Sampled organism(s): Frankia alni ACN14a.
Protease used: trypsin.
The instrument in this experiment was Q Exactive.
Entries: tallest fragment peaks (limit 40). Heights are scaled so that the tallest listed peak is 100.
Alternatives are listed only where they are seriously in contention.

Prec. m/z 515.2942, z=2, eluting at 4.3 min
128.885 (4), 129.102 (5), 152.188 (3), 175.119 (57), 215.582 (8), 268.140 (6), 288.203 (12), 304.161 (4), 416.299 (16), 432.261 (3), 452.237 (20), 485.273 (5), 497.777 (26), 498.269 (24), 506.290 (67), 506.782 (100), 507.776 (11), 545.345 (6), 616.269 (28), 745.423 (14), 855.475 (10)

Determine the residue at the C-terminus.
Arginine, i.e. R.

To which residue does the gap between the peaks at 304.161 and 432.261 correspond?
That is a gap of 128.100, so it matches lysine (K) (residue mass 128.095).

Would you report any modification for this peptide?
No reportable modification.

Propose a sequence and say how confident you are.
QRAELKER, probability 0.99

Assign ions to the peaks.
y1 (175.119); y2 (304.161); y3 (432.261); y4 (545.345); y6 (745.423); b7 (855.475); b2-NH3 (268.140); p-H2O^2 (506.290); p-NH3^2 (506.782)